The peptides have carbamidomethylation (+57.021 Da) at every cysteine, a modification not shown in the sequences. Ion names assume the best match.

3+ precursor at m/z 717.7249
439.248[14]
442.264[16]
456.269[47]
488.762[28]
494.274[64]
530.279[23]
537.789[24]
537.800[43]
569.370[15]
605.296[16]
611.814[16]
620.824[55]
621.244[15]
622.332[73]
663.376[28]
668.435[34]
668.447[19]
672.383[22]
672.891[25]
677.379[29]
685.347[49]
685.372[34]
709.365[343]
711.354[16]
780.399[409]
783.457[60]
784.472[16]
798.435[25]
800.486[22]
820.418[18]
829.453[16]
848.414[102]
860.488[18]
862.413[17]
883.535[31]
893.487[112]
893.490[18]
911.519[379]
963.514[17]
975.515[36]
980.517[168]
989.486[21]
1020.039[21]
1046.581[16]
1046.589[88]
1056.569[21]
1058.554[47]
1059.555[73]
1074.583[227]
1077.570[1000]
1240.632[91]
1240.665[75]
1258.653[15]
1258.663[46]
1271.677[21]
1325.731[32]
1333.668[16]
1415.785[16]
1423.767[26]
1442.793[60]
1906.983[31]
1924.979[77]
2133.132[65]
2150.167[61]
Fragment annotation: 442.264 internal KVDV | 456.269 b8(2+) | 494.274 y4 | 530.279 y10-18(2+) | 537.800 b9(2+) | 569.370 b5 | 611.814 y11-18(2+) | 620.824 y11(2+) | 622.332 y5 | 668.435 b6 | 677.379 b12-18(2+) | 709.365 y6 | 780.399 y7 | 783.457 b7 | 829.453 b15(2+) | 893.487 y8 | 911.519 b8 | 980.517 y9 | 1046.589 a9 | 1056.569 b9-18 | 1059.555 y10-18 | 1074.583 b9 | 1077.570 y10 | 1240.632 y11 | 1240.665 b11-18 | 1258.663 b11 | 1442.793 b13 | 1906.983 y17-18 | 1924.979 y17
Top hit: IIKVDVDQYPSIASQYGVR (0.99)
PTMs: none; Elemental formula: C97H155N25O30; Precursor mass error: +7.3 ppm; Share of listed intensity explained: 79%; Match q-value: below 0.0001; Source protein: Thioredoxin (D1632_01380, A0A3M7LEZ3); Position in protein: 47-65; Observed mass: 2150.153 Da

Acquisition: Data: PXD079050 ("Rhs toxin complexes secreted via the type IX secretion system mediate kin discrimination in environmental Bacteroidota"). Source organism: Chryseobacterium nematophagum. Overnight culture supernatants were filtered and proteins precipitated with TCA, then digested with trypsin by FASP. Peptides were run by nanoLC on a C18 Aurora column coupled to a timsTOF HT in DDA-PASEF mode. Experimental condition: material: culture supernatant (secreted proteins); genotype: wild type; time: overnight culture; extract: TCA precipitation. enzyme=trypsin. Which instrument? timsTOF HT.